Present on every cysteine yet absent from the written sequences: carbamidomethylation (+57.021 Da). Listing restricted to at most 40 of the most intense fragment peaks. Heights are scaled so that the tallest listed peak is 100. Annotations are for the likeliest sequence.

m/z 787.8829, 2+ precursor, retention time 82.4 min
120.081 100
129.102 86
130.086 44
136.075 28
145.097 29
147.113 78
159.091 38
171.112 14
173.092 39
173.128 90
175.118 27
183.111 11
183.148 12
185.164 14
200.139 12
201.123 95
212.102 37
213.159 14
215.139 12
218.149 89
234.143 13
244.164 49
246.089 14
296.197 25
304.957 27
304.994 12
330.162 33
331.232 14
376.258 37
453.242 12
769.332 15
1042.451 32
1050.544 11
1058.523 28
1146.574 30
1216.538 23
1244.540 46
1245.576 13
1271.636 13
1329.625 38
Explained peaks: [(147.113, "y1 +K"), (218.149, "y2 +A"), (331.232, "y3 +I"), (1058.523, "y9"), (1271.636, "y11 +NV"), (173.092, "b2 +TA"), (1042.451, "b9"), (1244.540, "b11 +MA"), (129.102, "y1-H2O"), (130.086, "y1-NH3"), (200.139, "y2-H2O"), (201.123, "y2-NH3"), (145.097, "a2"), (1216.538, "a11"), (246.089, "int. MN"), (120.081, "immonium F")]
What it could be:
#1 TAMNVNEIFMAIAK plus a sodium ion in place of a proton (+21.982 Da), site not determined (90%)
Neutral mass: 1573.751 Da

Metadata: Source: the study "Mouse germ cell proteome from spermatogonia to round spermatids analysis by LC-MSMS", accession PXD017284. Sample species: Mus musculus. Experimental condition: material: male germ cells; fraction: fraction 5. Proteolysis: trypsin. Peptides were fragmented with HCD and the spectra were recorded on Q Exactive HF.